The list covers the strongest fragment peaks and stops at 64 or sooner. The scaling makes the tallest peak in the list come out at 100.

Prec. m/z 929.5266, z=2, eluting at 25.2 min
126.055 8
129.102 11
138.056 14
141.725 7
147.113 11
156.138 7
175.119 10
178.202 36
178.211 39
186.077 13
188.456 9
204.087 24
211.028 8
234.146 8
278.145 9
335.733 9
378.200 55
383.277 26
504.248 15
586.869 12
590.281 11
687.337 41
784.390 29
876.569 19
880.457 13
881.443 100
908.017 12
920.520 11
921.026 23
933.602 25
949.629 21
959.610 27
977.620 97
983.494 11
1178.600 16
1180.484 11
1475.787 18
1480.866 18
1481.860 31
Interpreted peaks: y1-H2O (129.102), y1 (147.113), y2 (234.146), y4 (378.200), b3 (383.277), int PPPPN[Deamidated] (504.248), y6 (590.281), y7 (687.337), y8 (784.390), b8 (876.569), y9 (881.443), prec-H2O++ (920.520), prec-NH3++ (921.026), a9 (949.629), b9-H2O (959.610), b9 (977.620), y12 (1178.600), y15 (1475.787), b14 (1480.866), b14 13C (1481.860)
Best candidate: LLRPLSPVTPPPPN[Deamidated]SGSK, 0.99
Mods: deamidation on N14
Molecular formula: C84H140N22O25
Monoisotopic mass: 1857.0360 Da
Explained intensity: 68%
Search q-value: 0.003
From protein: Histone-lysine N-methyltransferase SETD5 (SETD5, Q9C0A6)
Organism: Homo sapiens

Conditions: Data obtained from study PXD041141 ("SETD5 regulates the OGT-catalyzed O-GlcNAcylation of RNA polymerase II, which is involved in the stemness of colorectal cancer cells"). Sample organism: Homo sapiens. Sample conditions: material: cells; genotype: overexpression of Flag-tagged SETD5 and OGT; treatment: Thiamet-G (OGA inhibitor); extract: anti-FLAG immunoprecipitation, SETD5 gel band in-gel tryptic digest. enzyme=trypsin. Instrument and fragmentation method: Orbitrap Fusion Lumos, HCD.